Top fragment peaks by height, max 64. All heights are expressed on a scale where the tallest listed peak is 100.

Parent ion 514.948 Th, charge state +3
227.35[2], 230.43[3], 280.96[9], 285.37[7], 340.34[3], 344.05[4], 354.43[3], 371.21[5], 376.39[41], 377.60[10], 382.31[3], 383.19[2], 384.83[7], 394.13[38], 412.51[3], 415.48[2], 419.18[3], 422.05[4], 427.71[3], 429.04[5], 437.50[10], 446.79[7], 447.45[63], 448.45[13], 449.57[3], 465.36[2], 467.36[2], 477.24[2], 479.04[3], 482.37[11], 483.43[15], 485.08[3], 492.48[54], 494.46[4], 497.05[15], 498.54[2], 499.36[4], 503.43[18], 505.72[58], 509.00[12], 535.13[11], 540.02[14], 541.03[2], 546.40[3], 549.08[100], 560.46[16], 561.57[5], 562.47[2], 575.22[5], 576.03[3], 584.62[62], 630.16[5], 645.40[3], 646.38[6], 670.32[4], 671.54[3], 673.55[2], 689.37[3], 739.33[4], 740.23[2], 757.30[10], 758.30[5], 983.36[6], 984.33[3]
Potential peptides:
1. FHHTFSPEIAK(+229.16) | confident
Calculated monoisotopic mass: 1541.8194 Da
Intensity explained: 64%
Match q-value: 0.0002
Source protein: Protein disulfide-isomerase A4 (Pdia4, P08003)
Residues: 329-339
Species: Mus musculus
Residues whose order the peaks leave open: F1-H2, H3-F5, P7-E8
Peaks accounted for:
| m/z | ion |
|---|---|
| 280.96 | y3 2+ |
| 376.39 | y1 |
| 394.13 | y5 2+ or a3 |
| 437.50 | y6 2+ |
| 447.45 | y2 |
| 448.45 | y2 isotope |
| 483.43 | b8-H2O 2+ |
| 492.48 | b8 2+ |
| 509.00 | precursor-H2O 3+ |
| 540.02 | b9-H2O 2+ |
| 549.08 | b9 2+ |
| 560.46 | y3 |
| 584.62 | b10 2+ |
| 630.16 | y9 2+ |
| 670.32 | b5 |
| 757.30 | b6 |
| 758.30 | b6 isotope |

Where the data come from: organism=Mus musculus. Conditions of this sample: strain: C2C12; material: myoblast cells; treatment: APEX-galectin-1 proximity labeling; extract: streptavidin enrichment of biotinylated proteins. Proteins were cut into peptides with trypsin. Mass spectrometer Orbitrap Fusion, fragmentation CID. Fragments were measured at unit resolution, so match them within 0.5 m/z.